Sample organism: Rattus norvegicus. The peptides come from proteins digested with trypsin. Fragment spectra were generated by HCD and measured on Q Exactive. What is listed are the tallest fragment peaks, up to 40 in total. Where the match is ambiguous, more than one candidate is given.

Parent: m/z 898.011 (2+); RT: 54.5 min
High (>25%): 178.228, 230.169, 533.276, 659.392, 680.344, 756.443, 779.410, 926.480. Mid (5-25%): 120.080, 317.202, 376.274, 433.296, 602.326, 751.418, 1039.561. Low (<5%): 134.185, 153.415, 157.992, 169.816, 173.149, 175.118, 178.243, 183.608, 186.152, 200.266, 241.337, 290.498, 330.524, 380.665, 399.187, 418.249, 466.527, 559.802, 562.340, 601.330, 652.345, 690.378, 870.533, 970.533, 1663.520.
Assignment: (+229.16)-STDFVFIPPEGK(+229.16)
Conf.: probable, 90%
Modifications: a TMT 6/10/11-plex tag on the N-terminus and a TMT 6/10/11-plex tag on K12
Elemental formula: C79[13C]8H133N15[15N]2O23
Calculated monoisotopic mass: 1793.9969 Da
Share of listed intensity explained: 77%
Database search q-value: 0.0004
Labelled peaks: y5 (756.443), b3 (533.276), b4 (680.344), b5 (779.410), b6 (926.480), tag ion (230.169), y4 (659.392), y2 (433.296), a5 (751.418), b1 (317.202), b7 (1039.561), F immonium (120.080), y1 (376.274), a4 (652.345), y3 (562.340), b2 (418.249)